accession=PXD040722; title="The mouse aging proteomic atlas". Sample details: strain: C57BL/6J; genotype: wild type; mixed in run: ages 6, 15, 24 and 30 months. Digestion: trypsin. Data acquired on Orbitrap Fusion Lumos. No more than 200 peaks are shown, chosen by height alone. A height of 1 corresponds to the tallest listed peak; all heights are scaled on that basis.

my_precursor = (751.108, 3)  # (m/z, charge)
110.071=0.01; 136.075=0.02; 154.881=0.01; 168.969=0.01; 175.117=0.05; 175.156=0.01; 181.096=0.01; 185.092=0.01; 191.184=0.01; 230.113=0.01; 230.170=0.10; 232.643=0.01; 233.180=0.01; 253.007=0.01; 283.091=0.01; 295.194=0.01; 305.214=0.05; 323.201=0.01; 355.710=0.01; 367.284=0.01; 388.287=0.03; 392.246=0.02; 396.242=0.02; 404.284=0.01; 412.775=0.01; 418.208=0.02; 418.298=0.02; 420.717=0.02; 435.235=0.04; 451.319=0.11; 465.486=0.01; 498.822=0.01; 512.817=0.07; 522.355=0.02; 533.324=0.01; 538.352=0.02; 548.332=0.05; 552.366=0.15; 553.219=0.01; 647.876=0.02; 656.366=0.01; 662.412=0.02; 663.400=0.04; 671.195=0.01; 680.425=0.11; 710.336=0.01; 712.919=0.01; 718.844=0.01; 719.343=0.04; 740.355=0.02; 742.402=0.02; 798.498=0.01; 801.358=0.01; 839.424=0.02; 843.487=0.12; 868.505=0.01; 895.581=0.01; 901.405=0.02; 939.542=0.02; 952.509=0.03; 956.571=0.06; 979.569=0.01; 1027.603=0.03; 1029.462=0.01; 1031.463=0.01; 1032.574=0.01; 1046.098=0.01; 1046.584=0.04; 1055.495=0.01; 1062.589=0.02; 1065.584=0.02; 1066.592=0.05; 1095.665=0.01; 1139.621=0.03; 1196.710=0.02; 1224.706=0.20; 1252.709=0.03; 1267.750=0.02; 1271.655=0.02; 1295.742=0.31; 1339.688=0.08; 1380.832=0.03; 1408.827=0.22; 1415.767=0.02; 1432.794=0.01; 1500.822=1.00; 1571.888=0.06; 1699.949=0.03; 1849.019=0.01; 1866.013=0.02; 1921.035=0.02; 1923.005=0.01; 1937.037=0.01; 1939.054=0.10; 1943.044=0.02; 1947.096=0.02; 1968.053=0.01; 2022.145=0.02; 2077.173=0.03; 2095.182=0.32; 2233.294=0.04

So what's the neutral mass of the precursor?
First m/z − 1.00728, then × 3: 2250.302 Da.

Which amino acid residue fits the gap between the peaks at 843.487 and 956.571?
The separation is 113.084, consistent with leucine or isoleucine (L/I) at residue mass 113.084.

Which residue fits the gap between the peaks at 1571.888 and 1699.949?
The difference is 128.061, which corresponds to glutamine (Q), residue mass 128.059.

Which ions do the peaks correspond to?
y1 at 451.32 | y2 at 552.37 | y3 at 680.43 | y4 at 843.49 | y5 at 956.57 | y6 at 1027.60 | b1 at 392.25 | b2²⁺ at 412.78 | b3 at 895.58 | b4²⁺ at 512.82 | b5 at 1095.67 | b5²⁺ at 548.33 | b6 at 1224.71 | b7 at 1295.74 | b8 at 1408.83 | b9 at 1571.89 | b10 at 1699.95 | y3-H2O at 662.41 | y3-NH3 at 663.40 | y5-NH3 at 939.54 | y7-NH3 at 1139.62 | a6 at 1196.71 | a7 at 1267.75 | a8 at 1380.83 | Y immonium at 136.08 | tag ion at 305.21

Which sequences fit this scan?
{"[TMTpro]-SK[TMTpro]AEAEALYQTK[TMTpro]": "99%"}